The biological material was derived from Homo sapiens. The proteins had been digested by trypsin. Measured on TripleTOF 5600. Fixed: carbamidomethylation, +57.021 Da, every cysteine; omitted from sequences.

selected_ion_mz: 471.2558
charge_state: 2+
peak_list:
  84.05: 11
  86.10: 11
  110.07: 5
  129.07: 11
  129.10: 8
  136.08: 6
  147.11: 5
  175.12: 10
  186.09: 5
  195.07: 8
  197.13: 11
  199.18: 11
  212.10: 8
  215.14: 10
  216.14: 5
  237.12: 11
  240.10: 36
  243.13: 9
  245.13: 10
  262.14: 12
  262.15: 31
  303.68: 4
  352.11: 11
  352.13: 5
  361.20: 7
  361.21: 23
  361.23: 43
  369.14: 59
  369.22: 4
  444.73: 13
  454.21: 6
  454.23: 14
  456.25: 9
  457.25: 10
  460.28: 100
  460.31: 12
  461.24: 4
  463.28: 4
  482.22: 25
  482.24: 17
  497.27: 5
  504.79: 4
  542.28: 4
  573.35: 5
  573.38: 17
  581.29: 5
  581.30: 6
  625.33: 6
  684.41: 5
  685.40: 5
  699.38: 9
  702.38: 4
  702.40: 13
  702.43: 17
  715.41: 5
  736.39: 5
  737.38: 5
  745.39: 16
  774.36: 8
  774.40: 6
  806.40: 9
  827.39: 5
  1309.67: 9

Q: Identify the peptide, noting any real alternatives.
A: (-17.03)-QQEIVVSR (0.99)

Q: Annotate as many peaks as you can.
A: y1 175.12, y2 262.15, y3 361.23, y4 460.28, y5 573.38, y6 702.40, b2 240.10, b3 369.14, b4 482.22, b5 581.29, y2-NH3 245.13, y6-H2O 684.41, y6-NH3 685.40, b3-NH3 352.11, a1 84.05, a2 212.10, a4 454.23, EI-CO internal 215.14, EI internal 243.13, Imm-L/I 86.10

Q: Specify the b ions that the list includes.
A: b2, b3, b4 and b5.

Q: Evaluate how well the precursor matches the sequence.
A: The calculated m/z is 471.2562, so the error is -0.8 ppm.